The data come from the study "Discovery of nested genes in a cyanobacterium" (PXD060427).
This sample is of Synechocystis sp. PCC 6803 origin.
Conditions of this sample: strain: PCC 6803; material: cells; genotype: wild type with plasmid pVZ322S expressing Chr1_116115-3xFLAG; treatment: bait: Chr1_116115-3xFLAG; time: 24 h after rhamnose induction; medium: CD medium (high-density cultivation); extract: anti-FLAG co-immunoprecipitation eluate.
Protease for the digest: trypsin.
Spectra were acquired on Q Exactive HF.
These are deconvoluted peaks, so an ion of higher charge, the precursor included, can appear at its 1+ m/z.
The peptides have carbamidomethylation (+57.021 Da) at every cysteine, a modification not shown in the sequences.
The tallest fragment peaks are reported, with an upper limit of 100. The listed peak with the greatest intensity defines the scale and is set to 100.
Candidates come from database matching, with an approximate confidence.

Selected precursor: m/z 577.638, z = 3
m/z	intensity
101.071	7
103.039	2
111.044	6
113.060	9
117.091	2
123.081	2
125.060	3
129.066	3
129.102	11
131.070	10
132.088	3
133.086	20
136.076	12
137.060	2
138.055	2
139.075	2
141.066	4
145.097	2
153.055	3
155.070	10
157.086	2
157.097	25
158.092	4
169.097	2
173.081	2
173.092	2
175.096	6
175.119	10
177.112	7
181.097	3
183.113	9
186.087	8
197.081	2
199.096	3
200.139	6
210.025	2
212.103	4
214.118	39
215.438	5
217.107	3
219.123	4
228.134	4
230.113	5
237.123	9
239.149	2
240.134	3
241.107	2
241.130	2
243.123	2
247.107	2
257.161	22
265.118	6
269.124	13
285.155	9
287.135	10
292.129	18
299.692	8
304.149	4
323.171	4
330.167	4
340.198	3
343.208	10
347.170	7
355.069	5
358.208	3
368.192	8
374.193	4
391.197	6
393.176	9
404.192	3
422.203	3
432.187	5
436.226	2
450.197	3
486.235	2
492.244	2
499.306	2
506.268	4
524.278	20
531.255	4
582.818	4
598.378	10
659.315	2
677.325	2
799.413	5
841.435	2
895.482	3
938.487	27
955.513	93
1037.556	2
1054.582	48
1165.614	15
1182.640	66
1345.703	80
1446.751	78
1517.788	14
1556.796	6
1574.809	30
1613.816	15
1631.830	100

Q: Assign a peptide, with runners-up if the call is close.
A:
  VGGATYQVPMEVRPAR 0.99

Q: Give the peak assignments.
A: y1 at 175.119, y3 at 343.208, y4 at 499.306, y5 at 598.378, y5++ at 299.692, y8 at 955.513, y9 at 1054.582, y10 at 1182.640, y11 at 1345.703, y12 at 1446.751, y13 at 1517.788, y14 at 1574.809, y15 at 1631.830, b2 at 157.097, b3 at 214.118, b4 at 285.155, b7 at 677.325, b15 at 1556.796, y1-NH3 at 158.092, y7-NH3 at 841.435, y8-NH3 at 938.487, y9-NH3 at 1037.556, y10-NH3 at 1165.614, y10-H2O++ at 582.818, y15-H2O at 1613.816, b5-H2O at 368.192, b6-H2O at 531.255, b7-H2O at 659.315, a2 at 129.102, a4 at 257.161, int(GA) at 129.066, int(AT-CO) at 145.097, int(PA) at 169.097, int(AT) at 173.092, int(GGA) at 186.087, int(QV-CO) at 200.139, int(GAT-H2O) at 212.103, int(QV) at 228.134, int(GAT) at 230.113, int(TY-CO) at 237.123, int(TY-H2O) at 247.107, int(TY) at 265.118, int(GGAT) at 287.135, int(YQ) at 292.129, int(YQV) at 391.197, int(TYQ) at 393.176, int(TYQV) at 492.244, imm(Q) at 101.071, imm(Y) at 136.076